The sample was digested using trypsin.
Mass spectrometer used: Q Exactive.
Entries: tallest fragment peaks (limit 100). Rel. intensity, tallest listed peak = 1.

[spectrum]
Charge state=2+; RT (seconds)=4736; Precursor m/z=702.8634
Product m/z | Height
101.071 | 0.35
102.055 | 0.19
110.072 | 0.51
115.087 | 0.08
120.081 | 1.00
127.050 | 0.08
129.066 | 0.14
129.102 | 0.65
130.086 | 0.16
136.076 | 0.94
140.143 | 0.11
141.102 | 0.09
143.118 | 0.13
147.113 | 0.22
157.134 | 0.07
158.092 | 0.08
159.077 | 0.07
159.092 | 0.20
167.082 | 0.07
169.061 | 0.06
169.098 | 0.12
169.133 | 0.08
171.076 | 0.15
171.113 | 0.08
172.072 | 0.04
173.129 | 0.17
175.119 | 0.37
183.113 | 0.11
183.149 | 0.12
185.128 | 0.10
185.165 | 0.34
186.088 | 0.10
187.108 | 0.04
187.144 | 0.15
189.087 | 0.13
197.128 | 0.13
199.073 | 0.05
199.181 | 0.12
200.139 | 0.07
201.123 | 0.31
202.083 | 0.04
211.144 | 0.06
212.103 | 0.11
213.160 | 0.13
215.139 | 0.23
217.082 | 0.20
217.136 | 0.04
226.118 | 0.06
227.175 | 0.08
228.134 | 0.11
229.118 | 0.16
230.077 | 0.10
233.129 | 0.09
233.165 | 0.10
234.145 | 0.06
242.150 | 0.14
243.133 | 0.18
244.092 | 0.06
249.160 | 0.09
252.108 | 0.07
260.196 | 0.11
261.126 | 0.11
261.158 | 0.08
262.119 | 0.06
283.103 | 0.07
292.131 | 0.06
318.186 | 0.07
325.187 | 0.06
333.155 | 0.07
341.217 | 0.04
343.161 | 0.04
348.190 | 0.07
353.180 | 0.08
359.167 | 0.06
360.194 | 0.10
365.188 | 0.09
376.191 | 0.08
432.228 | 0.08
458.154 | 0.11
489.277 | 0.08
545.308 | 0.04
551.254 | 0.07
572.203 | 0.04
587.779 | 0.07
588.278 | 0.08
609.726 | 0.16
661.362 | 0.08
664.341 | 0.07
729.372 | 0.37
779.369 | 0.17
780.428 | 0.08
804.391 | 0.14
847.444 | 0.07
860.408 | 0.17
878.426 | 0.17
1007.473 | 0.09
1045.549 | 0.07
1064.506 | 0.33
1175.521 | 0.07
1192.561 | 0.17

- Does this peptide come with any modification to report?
  None.

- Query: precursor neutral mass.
  The calculation (m/z − 1.00728) × 2 returns 1403.712 Da.

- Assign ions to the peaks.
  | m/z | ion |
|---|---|
| 175.119 | y1 +R |
| 729.372 | y5 |
| 365.188 | y5^2 |
| 860.408 | y6 +M |
| 1007.473 | y7 +F |
| 1064.506 | y8 +G |
| 1192.561 | y9 +Q |
| 213.160 | b2 +LV |
| 341.217 | b3 +Q |
| 545.308 | b5 +GF |
| 158.092 | y1-NH3 |
| 1175.521 | y9-NH3 |
| 588.278 | y9-NH3^2 |
| 185.165 | a2 |
| 333.155 | int(QGF) |
| 101.071 | imm. Q |
| 120.081 | imm. F |
| 136.076 | imm. Y |

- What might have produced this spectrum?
  LVQGFMPYFFR
Confidence: firm

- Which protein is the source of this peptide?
  Plasminogen activator inhibitor 1 (SERPINE1, P79335), residues 128 to 138 (shared; other genes: 2).

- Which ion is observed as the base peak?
  m/z 120.081: imm. F, the immonium ion of phenylalanine.